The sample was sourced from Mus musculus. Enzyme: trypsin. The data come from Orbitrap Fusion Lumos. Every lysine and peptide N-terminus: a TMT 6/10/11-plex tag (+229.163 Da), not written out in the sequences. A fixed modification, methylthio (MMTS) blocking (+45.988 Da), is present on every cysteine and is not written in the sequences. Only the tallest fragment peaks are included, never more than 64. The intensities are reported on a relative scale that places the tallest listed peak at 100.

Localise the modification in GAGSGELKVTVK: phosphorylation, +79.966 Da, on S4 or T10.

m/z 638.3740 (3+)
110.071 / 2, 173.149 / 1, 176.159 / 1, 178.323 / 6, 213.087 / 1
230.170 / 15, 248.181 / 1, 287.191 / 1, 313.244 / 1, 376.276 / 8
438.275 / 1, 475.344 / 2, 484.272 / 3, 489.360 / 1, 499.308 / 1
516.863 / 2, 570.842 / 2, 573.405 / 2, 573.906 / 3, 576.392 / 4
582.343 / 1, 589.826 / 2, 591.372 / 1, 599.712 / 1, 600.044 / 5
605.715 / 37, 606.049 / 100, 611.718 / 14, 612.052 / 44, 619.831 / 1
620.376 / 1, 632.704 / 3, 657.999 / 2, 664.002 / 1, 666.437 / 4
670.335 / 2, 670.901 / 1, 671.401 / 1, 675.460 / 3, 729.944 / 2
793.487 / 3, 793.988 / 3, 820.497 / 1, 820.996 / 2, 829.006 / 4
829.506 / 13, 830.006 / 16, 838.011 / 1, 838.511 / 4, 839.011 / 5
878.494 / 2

S4 fits y3 at 576.392, y8++ at 666.437 and y4 at 675.460; the alternative, T10, fails to. With the modification at S4, the peptide reads GAGS[Phospho]GELKVTVK.

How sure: near certain
Matched peaks: 376.276 y1, 475.344 y2, 576.392 y3, 675.460 y4, 516.863 y5++, 573.405 y6++, 666.437 y8++, 287.191 b1, 619.831 b8++, 484.272 b4-H3PO4, 670.335 b6-H3PO4, 570.842 b8-H3PO4++, 620.376 b9-H3PO4++, 670.901 b10-H3PO4++, 605.715 parent-H3PO4+++, 632.704 parent-NH3+++, 230.170 intact tag, 573.906 y6++ 13C, 671.401 b10-H3PO4++ 13C